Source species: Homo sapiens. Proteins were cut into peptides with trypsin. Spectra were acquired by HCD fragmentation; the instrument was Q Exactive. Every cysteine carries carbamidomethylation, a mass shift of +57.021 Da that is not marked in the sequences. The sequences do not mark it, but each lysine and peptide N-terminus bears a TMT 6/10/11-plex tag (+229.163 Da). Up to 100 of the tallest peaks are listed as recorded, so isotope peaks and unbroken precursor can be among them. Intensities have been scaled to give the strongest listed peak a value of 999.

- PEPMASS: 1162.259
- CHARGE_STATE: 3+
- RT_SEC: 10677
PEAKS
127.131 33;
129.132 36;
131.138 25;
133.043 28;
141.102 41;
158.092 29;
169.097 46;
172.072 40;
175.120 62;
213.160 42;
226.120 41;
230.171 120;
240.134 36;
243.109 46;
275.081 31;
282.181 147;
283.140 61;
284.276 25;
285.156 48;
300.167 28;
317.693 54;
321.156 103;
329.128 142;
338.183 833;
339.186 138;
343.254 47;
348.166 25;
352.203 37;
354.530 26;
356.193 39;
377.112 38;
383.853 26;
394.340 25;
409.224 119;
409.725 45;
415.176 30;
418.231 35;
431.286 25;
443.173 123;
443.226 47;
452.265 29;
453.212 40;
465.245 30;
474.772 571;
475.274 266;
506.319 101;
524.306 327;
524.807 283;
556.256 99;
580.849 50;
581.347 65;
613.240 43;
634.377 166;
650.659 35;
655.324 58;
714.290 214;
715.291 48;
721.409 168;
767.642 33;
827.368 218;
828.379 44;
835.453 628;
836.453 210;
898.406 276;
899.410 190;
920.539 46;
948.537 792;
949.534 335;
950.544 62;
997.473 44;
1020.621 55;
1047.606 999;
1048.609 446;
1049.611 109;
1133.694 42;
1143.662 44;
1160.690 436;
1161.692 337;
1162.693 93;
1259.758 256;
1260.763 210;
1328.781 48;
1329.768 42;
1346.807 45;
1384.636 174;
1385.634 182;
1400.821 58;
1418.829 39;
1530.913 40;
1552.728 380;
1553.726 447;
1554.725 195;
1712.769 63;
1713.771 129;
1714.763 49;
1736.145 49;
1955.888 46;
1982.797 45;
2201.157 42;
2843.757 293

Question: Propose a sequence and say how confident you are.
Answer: LYQSNLVLVSAINGACPAGGCLVALTCDYR (confidence 99%)

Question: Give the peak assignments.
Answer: 175.120 [y1], 338.183 [y2], 453.212 [y3], 613.240 [y4], 714.290 [y5], 827.368 [y6], 898.406 [y7], 997.473 [y8], 1384.636 [y12], 1552.728 [y14], 1712.769 [y15], 343.254 [b1], 506.319 [b2], 634.377 [b3], 721.409 [b4], 835.453 [b5], 948.537 [b6], 1047.606 [b7], 1259.758 [b9], 1530.913 [b12], 158.092 [y1-NH3], 321.156 [y2-NH3], 1143.662 [b8-NH3], 1328.781 [b10-H2O], 920.539 [a6], 141.102 [internal PA-CO], 169.097 [internal PA], 172.072 [internal NG], 213.160 [internal LV], 226.120 [internal PAG], 243.109 [internal NGA], 275.081 [internal GGC], 283.140 [internal PAGG], 285.156 [internal ING], 329.128 [internal ACP], 356.193 [internal AING], 377.112 [internal TCD], 443.173 [internal PAGGC], 443.226 [internal QSNL], 556.256 [internal PAGGCL], 133.043 [imm C(cam)], 230.171 [tag ion], 127.131 [reporter ion], 129.132 [reporter ion], 131.138 [reporter ion], 339.186 [y2 isotope], 715.291 [y5 isotope], 828.379 [y6 isotope], 836.453 [b5 isotope], 899.410 [y7 isotope], 949.534 [b6 isotope], 950.544 [b6 2nd isotope], 1048.609 [b7 isotope], 1049.611 [b7 2nd isotope], 1260.763 [b9 isotope], 1385.634 [y12 isotope], 1553.726 [y14 isotope], 1554.725 [y14 2nd isotope]

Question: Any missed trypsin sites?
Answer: There are none.

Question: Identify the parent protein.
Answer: Enoyl-CoA delta isomerase 1, mitochondrial (ECI1, P42126), residues 135 to 164.